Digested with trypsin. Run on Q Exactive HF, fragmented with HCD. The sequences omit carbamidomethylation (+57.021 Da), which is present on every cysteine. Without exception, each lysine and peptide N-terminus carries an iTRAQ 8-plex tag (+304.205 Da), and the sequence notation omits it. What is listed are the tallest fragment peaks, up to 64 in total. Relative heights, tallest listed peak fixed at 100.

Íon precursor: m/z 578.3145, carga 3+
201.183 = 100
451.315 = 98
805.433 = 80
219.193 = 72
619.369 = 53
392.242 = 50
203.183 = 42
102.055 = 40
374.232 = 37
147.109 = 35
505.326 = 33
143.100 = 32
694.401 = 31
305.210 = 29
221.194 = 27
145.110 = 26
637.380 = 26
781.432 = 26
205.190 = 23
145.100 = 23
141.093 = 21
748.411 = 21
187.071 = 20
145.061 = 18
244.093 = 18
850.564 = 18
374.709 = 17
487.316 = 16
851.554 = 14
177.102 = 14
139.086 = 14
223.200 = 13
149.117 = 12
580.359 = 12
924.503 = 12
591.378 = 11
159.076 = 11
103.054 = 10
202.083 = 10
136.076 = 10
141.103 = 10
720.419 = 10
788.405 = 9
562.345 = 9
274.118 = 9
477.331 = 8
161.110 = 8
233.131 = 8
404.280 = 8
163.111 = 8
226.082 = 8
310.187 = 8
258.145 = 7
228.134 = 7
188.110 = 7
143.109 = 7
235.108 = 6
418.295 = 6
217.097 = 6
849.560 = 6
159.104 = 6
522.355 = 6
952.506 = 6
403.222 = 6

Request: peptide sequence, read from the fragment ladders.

Since the precursor at m/z 578.3145 has charge 3+, its neutral mass is 1731.922 Da.

Here is the y series, read from the C-terminus and starting from water plus a proton (19.018):
y1 451.315: +432.297 = K(+304.21)
y2 580.359: +129.044 = E
y3 637.380: +57.021 = G
y4 694.401: +57.021 = G
y5 781.432: +87.031 = S
From the end of the y ladder to the whole peptide (MH+): 951.50 = a gap that this step does not resolve

Series: b; read from: N-terminus; start: a proton (1.007):
b1 392.242: +391.235 = S with the terminal +304.21
b2 505.326: +113.084 = L/I
b3 619.369: +114.043 = N
b4 748.411: +129.042 = E
b5 805.433: +57.022 = G
b6 952.506: +147.073 = F

Calculated mass 1731.925 Da; matched peptide SLNEGFSGGEK. The masses do not tell L from I, so that choice is not read from the ladders.

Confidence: secure, 99%
Matched peaks: y1 = 451.32 | b5 = 805.43 | b3 = 619.37 | b1 = 392.24 | immonium E = 102.06 | b2 = 505.33 | y4 = 694.40 | cleaved tag = 305.21 | y3 = 637.38 | y5 = 781.43 | b4 = 748.41 | internal GGE = 244.09 | b2-18 = 487.32 | y2 = 580.36 | a6 = 924.50 | a3 = 591.38 | internal SGG = 202.08 | a4 = 720.42 | b5-17 = 788.41 | y2-18 = 562.35 | a2 = 477.33 | internal GGE-18 = 226.08 | y3-18(2+) = 310.19 | b6 = 952.51